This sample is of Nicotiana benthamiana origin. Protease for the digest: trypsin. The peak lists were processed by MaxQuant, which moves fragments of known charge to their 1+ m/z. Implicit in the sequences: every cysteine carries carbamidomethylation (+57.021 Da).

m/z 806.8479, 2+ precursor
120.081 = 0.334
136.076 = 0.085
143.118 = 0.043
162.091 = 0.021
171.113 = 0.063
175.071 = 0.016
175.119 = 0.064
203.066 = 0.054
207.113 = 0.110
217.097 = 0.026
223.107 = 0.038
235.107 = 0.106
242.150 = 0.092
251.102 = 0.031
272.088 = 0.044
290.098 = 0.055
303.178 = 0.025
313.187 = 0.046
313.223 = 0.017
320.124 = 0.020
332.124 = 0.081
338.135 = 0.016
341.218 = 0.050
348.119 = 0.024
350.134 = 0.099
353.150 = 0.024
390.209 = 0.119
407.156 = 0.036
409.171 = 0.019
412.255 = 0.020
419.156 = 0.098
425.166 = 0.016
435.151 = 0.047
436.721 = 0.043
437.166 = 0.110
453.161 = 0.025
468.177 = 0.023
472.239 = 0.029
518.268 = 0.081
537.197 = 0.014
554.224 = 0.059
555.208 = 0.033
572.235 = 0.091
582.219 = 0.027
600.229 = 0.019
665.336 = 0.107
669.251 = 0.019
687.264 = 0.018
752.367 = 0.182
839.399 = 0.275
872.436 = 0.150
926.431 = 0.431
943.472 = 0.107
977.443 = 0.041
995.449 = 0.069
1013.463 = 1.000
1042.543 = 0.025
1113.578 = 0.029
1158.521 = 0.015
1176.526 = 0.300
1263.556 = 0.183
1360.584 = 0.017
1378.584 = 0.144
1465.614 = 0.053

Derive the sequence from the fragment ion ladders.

From precursor m/z 806.8479 and charge 2+, the neutral mass comes to 1611.681 Da.

y-ion ladder, read starting at the C-terminus, from H2O plus a proton (19.018):
y1 175.119: +156.101 = R
y2 303.178: +128.059 = Q
y3 390.209: +87.031 = S
y4 518.268: +128.059 = Q
y5 665.336: +147.068 = F
y6 752.367: +87.031 = S
y7 839.399: +87.032 = S
y8 926.431: +87.032 = S
y9 1013.463: +87.032 = S
y10 1176.526: +163.063 = Y
y11 1263.556: +87.030 = S
y12 1378.584: +115.028 = D
y13 1465.614: +87.030 = S
Last y ion to whole peptide (MH+): 147.07 = F

b series, N-terminal residue first, counted from a proton (1.007):
b2 235.107: +234.100 = a gap consistent with A + Y, or F + S, or H + P
b3 350.134: +115.027 = D
b4 437.166: +87.032 = S
b5 600.229: +163.063 = Y
b6 687.264: +87.035 = S

For the matched peptide, FSDSYSSSSFQSQR, the calculated mass is 1611.680 Da.

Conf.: 99%
Peak annotations: y1+ +R = 175.12; y2+ +Q = 303.18; y3+ +S = 390.21; y4+ +Q = 518.27; y5+ +F = 665.34; y6+ +S = 752.37; y7+ +S = 839.40; y8+ +S = 926.43; y9+ +S = 1013.46; y10+ +Y = 1176.53; y11+ +S = 1263.56; y12+ +D = 1378.58; y13+ +S = 1465.61; b2+ +FS = 235.11; b3+ +D = 350.13; b4+ +S = 437.17; b5+ +Y = 600.23; b6+ +S = 687.26; y9-H2O+ = 995.45; y10-H2O+ = 1158.52; y12-H2O+ = 1360.58; b2-H2O+ = 217.10; b3-H2O+ = 332.12; b4-H2O+ = 419.16; b5-H2O+ = 582.22; b6-H2O+ = 669.25; a2+ = 207.11; a4+ = 409.17; a5+ = 572.24; internal-SS = 175.07; internal-SD = 203.07; internal-SY-CO = 223.11; internal-SY = 251.10; internal-SDS-H2O = 272.09; internal-SDS = 290.10; internal-SYS-H2O = 320.12; internal-SYS = 338.14; internal-SYSS = 425.17; internal-SDSY = 453.16; F immonium = 120.08; Y immonium = 136.08